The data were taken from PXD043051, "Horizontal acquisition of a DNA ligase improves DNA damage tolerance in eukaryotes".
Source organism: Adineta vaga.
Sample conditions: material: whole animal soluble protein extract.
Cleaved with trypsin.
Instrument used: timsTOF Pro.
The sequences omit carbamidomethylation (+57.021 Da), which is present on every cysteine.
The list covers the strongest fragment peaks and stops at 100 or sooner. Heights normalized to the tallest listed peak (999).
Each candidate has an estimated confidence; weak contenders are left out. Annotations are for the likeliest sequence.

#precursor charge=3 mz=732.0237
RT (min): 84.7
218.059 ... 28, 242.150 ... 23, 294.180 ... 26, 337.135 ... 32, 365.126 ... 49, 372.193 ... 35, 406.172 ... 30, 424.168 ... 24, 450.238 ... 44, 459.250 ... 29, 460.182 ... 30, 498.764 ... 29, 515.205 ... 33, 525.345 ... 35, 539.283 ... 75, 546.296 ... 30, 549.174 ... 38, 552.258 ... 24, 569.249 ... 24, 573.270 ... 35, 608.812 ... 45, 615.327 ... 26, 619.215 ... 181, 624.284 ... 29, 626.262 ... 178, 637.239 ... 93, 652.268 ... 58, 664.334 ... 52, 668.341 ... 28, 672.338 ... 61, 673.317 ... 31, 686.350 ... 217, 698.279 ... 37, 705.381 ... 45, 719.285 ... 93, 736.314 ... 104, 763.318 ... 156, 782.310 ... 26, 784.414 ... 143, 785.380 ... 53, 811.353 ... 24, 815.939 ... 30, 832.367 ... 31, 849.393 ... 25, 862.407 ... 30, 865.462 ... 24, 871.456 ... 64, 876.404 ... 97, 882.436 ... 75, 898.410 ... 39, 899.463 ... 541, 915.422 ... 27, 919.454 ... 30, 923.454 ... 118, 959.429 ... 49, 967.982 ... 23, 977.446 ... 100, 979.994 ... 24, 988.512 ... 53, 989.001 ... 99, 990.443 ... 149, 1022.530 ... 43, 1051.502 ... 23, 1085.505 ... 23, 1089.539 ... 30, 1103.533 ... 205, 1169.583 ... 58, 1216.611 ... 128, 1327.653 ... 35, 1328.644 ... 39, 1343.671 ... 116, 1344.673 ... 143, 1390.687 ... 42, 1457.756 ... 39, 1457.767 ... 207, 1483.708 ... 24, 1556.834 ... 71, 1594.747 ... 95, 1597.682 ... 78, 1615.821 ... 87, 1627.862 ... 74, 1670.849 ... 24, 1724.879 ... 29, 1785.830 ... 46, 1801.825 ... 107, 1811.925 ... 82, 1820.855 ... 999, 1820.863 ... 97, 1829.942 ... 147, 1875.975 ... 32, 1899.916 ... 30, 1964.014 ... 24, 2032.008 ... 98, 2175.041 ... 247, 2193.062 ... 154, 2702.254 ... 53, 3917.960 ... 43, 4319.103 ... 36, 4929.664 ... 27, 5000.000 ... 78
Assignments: 294.180 y2 +FK; 569.249 y4 +CD; 626.262 y5 +G; 763.318 y6 +H; 876.404 y7 +L; 990.443 y8 +N; 1103.533 y9 +L; 1216.611 y10 +I; 608.812 y10++; 1344.673 y11 +Q; 1457.756 y12 +L; 1556.834 y13 +V; 1627.862 y14 +A; 871.456 y15++ +N; 988.512 y17++ +FS; 218.059 b2 +CG; 365.126 b3 +F; 637.239 b6 +SNA; 736.314 b7 +V; 849.393 b8 +L; 977.446 b9 +Q; 784.414 b14++; 1899.916 b17 +GCD; 1085.505 y9-H2O; 1327.653 y11-NH3; 664.334 y11-NH3++; 1724.879 y15-NH3; 1811.925 y16-NH3; 979.994 y17-NH3++; 549.174 b5-NH3; 719.285 b7-NH3; 832.367 b8-NH3; 959.429 b9-H2O; 337.135 a3; 2193.062 p; 406.172 internal GFSN
Leading candidate: CGFSNAVLQILNLHGCDFK with an M+1 precursor [very likely]
Modifications: only the fixed ones | Theoretical neutral mass: 2192.0507 Da | Intensity explained: 34%